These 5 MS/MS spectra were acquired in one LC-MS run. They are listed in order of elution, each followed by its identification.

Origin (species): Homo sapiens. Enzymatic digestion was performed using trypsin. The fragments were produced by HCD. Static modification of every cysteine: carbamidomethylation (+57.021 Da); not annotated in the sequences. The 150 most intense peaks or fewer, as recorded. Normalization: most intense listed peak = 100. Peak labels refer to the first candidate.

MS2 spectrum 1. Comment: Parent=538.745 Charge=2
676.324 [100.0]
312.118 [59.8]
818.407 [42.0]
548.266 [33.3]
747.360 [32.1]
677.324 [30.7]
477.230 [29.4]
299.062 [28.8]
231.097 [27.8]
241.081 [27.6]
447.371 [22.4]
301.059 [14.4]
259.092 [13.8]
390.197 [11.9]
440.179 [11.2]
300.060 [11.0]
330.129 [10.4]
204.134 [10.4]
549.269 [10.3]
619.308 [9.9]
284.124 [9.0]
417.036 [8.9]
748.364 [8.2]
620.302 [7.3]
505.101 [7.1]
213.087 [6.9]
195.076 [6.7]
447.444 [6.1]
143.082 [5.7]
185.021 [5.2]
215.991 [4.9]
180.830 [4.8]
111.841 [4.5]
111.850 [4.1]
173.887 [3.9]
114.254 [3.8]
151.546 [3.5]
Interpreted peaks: 204.13 [y2 +GK]; 390.20 [y4 +GE]; 477.23 [y5 +S]; 548.27 [y6 +A]; 619.31 [y7 +A]; 676.32 [y8 +G]; 747.36 [y9 +A]; 259.09 [b2 +EE]; 330.13 [b3 +A]; 241.08 [b2-H2O]; 312.12 [b3-H2O]; 440.18 [b5-H2O]; 231.10 [a2]; 143.08 [AA internal]; 549.27 [y6 iso1]; 677.32 [y8 iso1]; 748.36 [y9 iso1]
Ranked matches:
1) EEAAGAASGEGK (0.99)
Calculated monoisotopic mass: 1075.4782 Da
Matched intensity: 68%
Order taken from the database: G9-E10, G11-K12

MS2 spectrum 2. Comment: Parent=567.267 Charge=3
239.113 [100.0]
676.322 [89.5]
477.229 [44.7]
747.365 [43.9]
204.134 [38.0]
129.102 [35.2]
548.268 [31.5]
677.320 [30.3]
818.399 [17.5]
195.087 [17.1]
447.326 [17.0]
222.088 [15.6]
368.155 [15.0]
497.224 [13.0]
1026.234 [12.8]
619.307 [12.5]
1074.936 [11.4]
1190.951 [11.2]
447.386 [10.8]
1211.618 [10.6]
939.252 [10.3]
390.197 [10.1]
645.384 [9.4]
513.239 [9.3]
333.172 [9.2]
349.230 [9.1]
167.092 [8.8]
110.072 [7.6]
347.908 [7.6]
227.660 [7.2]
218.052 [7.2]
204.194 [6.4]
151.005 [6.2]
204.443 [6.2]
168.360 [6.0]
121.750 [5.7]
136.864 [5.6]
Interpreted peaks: 204.13 [y2 +GK]; 333.17 [y3 +E]; 167.09 [y3^2]; 390.20 [y4 +G]; 477.23 [y5 +S]; 548.27 [y6 +A]; 619.31 [y7 +A]; 676.32 [y8 +G]; 747.37 [y9 +A]; 818.40 [y10 +A]; 239.11 [b2 +TH]; 368.16 [b3 +E]; 129.10 [y1-H2O]; 110.07 [immonium H]; 677.32 [y8 iso1]
Ranked matches:
1) THEGAKEEAAGAASGEGK (0.99)
Calculated monoisotopic mass: 1698.7809 Da
Matched intensity: 70%
Order taken from the database: T1-H2, G4-E8, G17-K18

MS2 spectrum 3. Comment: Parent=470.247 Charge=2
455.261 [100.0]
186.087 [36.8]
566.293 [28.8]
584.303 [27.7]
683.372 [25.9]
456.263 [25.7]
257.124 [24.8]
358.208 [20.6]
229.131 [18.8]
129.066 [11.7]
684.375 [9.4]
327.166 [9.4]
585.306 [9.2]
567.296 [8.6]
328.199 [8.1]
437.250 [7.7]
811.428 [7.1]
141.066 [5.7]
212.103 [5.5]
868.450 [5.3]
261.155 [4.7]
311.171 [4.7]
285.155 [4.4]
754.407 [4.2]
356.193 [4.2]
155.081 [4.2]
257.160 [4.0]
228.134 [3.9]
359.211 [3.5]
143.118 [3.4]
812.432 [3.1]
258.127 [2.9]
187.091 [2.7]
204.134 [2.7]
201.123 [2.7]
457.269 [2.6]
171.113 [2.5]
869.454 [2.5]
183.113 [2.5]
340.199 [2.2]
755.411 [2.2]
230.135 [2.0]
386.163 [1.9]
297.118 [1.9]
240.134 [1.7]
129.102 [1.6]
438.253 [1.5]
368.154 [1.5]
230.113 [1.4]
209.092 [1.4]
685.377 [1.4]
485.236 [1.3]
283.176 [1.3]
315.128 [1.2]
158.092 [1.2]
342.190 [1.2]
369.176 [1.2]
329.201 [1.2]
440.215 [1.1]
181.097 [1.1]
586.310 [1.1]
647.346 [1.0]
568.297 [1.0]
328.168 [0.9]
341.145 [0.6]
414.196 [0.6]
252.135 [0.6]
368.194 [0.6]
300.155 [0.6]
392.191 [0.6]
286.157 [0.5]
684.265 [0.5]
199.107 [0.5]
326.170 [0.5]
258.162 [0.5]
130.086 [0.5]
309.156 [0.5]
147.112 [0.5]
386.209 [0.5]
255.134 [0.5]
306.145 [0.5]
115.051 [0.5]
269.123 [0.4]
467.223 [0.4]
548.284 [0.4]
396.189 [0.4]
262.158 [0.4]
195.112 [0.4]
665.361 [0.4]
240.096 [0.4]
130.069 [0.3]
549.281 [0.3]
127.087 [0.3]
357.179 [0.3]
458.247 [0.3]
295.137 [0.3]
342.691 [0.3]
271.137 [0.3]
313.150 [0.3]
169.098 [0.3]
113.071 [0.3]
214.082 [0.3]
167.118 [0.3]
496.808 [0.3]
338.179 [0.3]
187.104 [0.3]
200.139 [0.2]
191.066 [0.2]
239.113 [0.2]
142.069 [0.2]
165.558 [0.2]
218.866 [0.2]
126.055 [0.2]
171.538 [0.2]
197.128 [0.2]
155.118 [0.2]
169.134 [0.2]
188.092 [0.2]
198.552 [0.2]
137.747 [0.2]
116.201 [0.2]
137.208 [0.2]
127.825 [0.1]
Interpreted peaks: 147.11 [y1 +K]; 204.13 [y2 +G]; 261.16 [y3 +G]; 358.21 [y4 +P]; 455.26 [y5 +P]; 228.13 [y5^2]; 584.30 [y6 +E]; 683.37 [y7 +V]; 342.19 [y7^2]; 754.41 [y8 +A]; 811.43 [y9 +G]; 868.45 [y10 +G]; 129.07 [b2 +AG]; 186.09 [b3 +G]; 257.12 [b4 +A]; 356.19 [b5 +V]; 485.24 [b6 +E]; 129.10 [y1-H2O]; 130.09 [y1-NH3]; 340.20 [y4-H2O]; 566.29 [y6-H2O]; 665.36 [y7-H2O]; 239.11 [b4-H2O]; 338.18 [b5-H2O]; 467.22 [b6-H2O]; 158.09 [a3]; 229.13 [a4]; 328.20 [a5]; 115.05 [GG internal]; 127.09 [PG-CO internal]; 143.12 [AV-CO internal]; 155.08 [PG internal]; 167.12 [PP-CO internal]; 171.11 [AV internal]; 195.11 [PP internal]; 212.10 [PGG internal]; 252.14 [PPG internal]; 285.16 [GGAV internal]; 300.16 [AVE internal]; 309.16 [PPGG internal]; 326.17 [VEP internal]; 357.18 [GAVE internal]; 130.07 [b2 iso1]; 187.09 [b3 iso1]; 188.09 [b3 iso2]; 230.14 [a4 iso1]; 258.13 [b4 iso1]; 262.16 [y3 iso1]; 286.16 [GGAV internal iso1]; 329.20 [a5 iso1]; 342.69 [y7^2 iso1]; 359.21 [y4 iso1]; 456.26 [y5 iso1]; 457.27 [y5 iso2]; 567.30 [y6-H2O iso1]; 568.30 [y6-H2O iso2]; 585.31 [y6 iso1]; 586.31 [y6 iso2]; 684.38 [y7 iso1]; 685.38 [y7 iso2]; 755.41 [y8 iso1]; 812.43 [y9 iso1]; 869.45 [y10 iso1]
Ranked matches:
1) AGGAVEPPGGK (0.99)
Calculated monoisotopic mass: 938.4821 Da
Matched intensity: 87%
Order taken from the database: none

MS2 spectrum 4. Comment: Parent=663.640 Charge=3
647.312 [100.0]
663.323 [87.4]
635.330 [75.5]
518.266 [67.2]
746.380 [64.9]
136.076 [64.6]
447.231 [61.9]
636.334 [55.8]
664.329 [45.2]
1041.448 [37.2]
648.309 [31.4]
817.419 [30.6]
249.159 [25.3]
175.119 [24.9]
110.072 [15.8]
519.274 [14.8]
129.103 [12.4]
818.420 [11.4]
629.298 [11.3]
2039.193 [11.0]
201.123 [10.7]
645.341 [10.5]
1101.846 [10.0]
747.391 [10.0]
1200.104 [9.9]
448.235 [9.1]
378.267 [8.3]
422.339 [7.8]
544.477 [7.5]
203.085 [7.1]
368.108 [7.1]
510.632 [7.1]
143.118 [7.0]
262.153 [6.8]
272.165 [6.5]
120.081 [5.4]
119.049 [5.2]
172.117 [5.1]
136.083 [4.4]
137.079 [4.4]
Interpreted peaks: 175.12 [y1 +R]; 262.15 [y2 +S]; 447.23 [y4 +GQ]; 518.27 [y5 +A]; 647.31 [y6 +E]; 746.38 [y7 +V]; 817.42 [y8 +A]; 1041.45 [b9]; 629.30 [y6-H2O]; 249.16 [a2]; 203.09 [AM internal]; 136.08 [immonium Y]; 137.08 [immonium Y iso1]; 448.24 [y4 iso1]; 519.27 [y5 iso1]; 648.31 [y6 iso1]; 818.42 [y8 iso1]
Ranked matches:
1) YLDAEQSYAMAVEAGQSR (0.90)
Calculated monoisotopic mass: 1987.8946 Da
Matched intensity: 57%
Order taken from the database: Y1-A9, G15-Q16

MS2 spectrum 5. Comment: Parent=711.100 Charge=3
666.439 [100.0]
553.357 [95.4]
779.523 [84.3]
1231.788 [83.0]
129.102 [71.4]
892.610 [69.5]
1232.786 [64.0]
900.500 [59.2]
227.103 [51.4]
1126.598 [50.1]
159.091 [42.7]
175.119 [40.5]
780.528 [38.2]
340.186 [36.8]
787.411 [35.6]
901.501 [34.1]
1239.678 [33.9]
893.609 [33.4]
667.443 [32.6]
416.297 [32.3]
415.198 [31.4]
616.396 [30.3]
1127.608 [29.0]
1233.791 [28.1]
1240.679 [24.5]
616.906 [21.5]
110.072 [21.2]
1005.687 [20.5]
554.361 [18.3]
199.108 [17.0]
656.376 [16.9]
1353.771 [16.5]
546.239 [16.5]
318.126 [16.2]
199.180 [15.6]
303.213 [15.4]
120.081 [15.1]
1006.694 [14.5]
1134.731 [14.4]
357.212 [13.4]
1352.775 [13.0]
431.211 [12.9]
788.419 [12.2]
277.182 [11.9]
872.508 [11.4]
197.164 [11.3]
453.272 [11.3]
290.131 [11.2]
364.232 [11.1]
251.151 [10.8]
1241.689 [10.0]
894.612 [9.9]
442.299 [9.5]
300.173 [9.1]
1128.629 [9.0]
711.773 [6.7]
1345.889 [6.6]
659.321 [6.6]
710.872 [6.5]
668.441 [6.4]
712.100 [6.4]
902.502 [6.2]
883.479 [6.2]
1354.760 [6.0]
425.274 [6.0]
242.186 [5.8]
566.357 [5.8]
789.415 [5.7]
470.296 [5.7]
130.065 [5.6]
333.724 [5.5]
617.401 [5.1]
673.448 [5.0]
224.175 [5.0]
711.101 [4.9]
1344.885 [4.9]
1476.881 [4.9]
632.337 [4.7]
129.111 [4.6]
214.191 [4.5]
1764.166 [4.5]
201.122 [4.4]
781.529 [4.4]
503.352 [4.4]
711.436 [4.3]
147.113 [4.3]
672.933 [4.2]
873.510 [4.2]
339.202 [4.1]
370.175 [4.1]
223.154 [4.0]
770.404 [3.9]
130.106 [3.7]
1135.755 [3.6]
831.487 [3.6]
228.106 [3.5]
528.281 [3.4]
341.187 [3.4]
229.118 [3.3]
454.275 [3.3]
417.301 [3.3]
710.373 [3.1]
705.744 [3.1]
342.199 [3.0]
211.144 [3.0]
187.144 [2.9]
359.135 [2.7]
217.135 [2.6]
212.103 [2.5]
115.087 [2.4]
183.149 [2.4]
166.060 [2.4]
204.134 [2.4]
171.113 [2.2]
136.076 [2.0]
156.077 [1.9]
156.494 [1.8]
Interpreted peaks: 175.12 [y1 +R]; 303.21 [y2 +K]; 416.30 [y3 +L]; 553.36 [y4 +H]; 277.18 [y4^2]; 666.44 [y5 +I]; 333.72 [y5^2]; 779.52 [y6 +I]; 892.61 [y7 +L]; 1005.69 [y8 +I]; 503.35 [y8^2]; 1134.73 [y9 +E]; 1231.79 [y10 +P]; 616.40 [y10^2]; 672.93 [y11^2 +L]; 242.19 [b2 +KL]; 357.21 [b3 +D]; 470.30 [b4 +L]; 656.38 [b5 +W]; 787.41 [b6 +M]; 900.50 [b7 +L]; 1126.60 [b9 +PE]; 1239.68 [b10 +I]; 224.18 [b2-H2O]; 339.20 [b3-H2O]; 340.19 [b3-NH3]; 453.27 [b4-NH3]; 883.48 [b7-NH3]; 214.19 [a2]; 442.30 [a4]; 872.51 [a7]; 711.10 [precursor^3]; 183.15 [LP-CO internal]; 199.11 [PE-CO internal]; 201.12 [LD-CO internal]; 211.14 [LP internal]; 223.15 [IH-CO internal]; 227.10 [PE internal]; 229.12 [LD internal]; 251.15 [IH internal]; 290.13 [WM-CO internal]; 318.13 [WM internal]; 342.20 [LDL internal]; 364.23 [IIH internal]; 415.20 [DLW internal]; 431.21 [LWM internal]; 528.28 [LDLW internal]; 546.24 [DLWM internal]; 566.36 [PEILI internal]; 110.07 [immonium H]; 159.09 [immonium W]; 228.11 [PE internal iso1]; 341.19 [b3-NH3 iso1]; 417.30 [y3 iso1]; 454.28 [b4-NH3 iso1]; 554.36 [y4 iso1]; 667.44 [y5 iso1]; 668.44 [y5 iso2]; 711.44 [precursor^3 iso1]; 711.77 [precursor^3 iso2]; 780.53 [y6 iso1]; 781.53 [y6 iso2]; 788.42 [b6 iso1]; 873.51 [a7 iso1]; 893.61 [y7 iso1]; 894.61 [y7 iso2]; 901.50 [b7 iso1]; 902.50 [b7 iso2]; 1006.69 [y8 iso1]; 1127.61 [b9 iso1]; 1232.79 [y10 iso1]; 1233.79 [y10 iso2]; 1240.68 [b10 iso1]; 1241.69 [b10 iso2]
Ranked matches:
1) KLDLWMLPEILIIHLKR (0.99)
Calculated monoisotopic mass: 2130.2751 Da
Matched intensity: 83%
Order taken from the database: K1-L2